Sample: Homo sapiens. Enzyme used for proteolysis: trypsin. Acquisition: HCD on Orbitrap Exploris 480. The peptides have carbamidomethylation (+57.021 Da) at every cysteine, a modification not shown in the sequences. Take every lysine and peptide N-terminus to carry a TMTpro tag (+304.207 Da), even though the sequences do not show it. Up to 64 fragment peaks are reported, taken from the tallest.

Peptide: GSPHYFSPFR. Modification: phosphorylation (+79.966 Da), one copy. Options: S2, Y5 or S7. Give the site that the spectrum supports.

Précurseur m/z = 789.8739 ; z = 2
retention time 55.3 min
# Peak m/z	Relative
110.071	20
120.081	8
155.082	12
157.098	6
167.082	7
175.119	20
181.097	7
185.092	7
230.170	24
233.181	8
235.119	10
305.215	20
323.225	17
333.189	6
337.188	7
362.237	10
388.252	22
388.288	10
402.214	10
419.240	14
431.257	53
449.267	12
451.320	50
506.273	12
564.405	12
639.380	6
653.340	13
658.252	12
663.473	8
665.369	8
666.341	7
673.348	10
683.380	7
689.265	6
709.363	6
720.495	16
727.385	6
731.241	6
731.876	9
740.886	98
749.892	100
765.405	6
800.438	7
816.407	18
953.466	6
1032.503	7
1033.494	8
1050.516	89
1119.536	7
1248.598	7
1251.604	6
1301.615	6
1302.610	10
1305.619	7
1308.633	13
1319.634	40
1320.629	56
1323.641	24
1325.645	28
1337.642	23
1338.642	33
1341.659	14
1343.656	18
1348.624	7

It is S2, and not Y5, that fits y6 at 816.407, y7 at 953.466 and y8 at 1050.516. The signal assigned to y5 at 653.340, y6 at 816.407 and y8 at 1050.516 is compatible with S2 and not with S7. Site assignment: S2 (GS(ph)PHYFSPFR).

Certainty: very high
Identified fragments: 740.886 precursor-H3PO4²⁺, 1050.516 y8, 431.257 b2-H3PO4, 175.119 y1, 110.071 imm H, 305.215 whole tag, 816.407 y6, 419.240 y3, 653.340 y5, 506.273 y4, 362.237 b1, 402.214 y3-NH3, 120.081 imm F, 665.369 b4-H3PO4, 1033.494 y8-NH3, 1119.536 y9-H3PO4, 1032.503 y8-H2O, 953.466 y7